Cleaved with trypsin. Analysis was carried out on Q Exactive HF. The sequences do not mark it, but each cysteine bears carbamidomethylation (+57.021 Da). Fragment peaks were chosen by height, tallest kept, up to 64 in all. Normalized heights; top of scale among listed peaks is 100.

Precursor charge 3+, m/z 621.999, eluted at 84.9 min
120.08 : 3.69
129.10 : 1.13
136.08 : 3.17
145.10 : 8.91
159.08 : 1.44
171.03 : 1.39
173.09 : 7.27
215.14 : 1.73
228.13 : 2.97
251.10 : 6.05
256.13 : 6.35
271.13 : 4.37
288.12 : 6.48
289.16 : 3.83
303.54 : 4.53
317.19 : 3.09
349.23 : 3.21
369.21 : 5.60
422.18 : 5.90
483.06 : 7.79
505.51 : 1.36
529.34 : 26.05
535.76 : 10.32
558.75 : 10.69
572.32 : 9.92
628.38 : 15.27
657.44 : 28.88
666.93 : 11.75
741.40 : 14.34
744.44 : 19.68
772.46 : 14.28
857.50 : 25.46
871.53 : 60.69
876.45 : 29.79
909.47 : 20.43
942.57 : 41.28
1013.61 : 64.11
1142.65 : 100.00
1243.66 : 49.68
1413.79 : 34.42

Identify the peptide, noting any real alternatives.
{"TADYGTLEAAVDKLVAAR": 0.99}

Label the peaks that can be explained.
136.08 (Imm-Y), 145.10 (a2), 159.08 (internal-GT), 173.09 (b2), 215.14 (internal-TL), 288.12 (b3), 317.19 (y3), 529.34 (y5), 628.38 (y12^2), 657.44 (y6), 772.46 (y7), 871.53 (y8), 942.57 (y9), 1013.61 (y10), 1142.65 (y11), 1413.79 (y14)

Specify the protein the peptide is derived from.
ADP-ribosylglycohydrolase (CHLRE_11g477950v5, A0A2K3D8I0), residues 318 to 335.